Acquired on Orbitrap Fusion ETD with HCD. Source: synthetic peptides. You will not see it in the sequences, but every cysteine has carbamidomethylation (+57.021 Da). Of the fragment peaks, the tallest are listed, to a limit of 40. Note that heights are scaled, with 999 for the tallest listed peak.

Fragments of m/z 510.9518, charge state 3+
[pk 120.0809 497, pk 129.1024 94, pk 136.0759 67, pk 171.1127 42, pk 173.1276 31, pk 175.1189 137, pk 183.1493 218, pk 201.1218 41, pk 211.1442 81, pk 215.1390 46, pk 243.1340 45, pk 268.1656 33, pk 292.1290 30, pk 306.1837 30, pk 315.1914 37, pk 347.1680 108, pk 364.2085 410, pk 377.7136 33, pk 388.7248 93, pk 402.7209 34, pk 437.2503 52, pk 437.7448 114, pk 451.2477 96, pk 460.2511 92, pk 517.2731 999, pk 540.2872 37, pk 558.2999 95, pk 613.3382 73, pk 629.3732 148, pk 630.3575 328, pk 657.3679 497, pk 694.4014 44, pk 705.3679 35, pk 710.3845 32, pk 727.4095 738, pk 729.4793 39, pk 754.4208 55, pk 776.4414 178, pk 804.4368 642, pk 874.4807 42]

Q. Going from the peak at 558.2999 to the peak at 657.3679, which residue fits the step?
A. They sit 99.0680 apart, and that matches valine (V) (residue mass 99.0684).

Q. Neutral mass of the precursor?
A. Applying (m/z − 1.00728) × 3 yields 1529.834 Da.

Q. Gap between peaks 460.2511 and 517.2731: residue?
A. The gap is 57.0220, which matches glycine (G), residue mass 57.0215.

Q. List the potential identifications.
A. SNRVTVFPIGIGDR (confidence 99%)

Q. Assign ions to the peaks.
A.
  175.1189 y1
  347.1680 y3
  460.2511 y4
  517.2731 y5
  630.3575 y6
  727.4095 y7
  364.2085 y7++
  874.4807 y8
  437.7448 y8++
  558.2999 b5
  657.3679 b6
  804.4368 b7
  402.7209 b7++
  451.2477 b8++
  710.3845 y7-NH3
  540.2872 b5-H2O
  629.3732 a6
  776.4414 a7
  171.1127 int. IG
  173.1276 int. VT-CO
  183.1493 int. PI-CO
  201.1218 int. VT
  211.1442 int. PI
  268.1656 int. PIG
  120.0809 F immonium

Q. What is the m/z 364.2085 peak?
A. Ion y7++ is the peak at m/z 364.2085: the last 7 residues (PIGIGDR), charge 2+.

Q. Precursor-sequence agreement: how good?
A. That is an error of +1.4 ppm, since the calculated m/z is 510.9511.

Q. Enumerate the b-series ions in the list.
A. b5, b6, b7 and b8.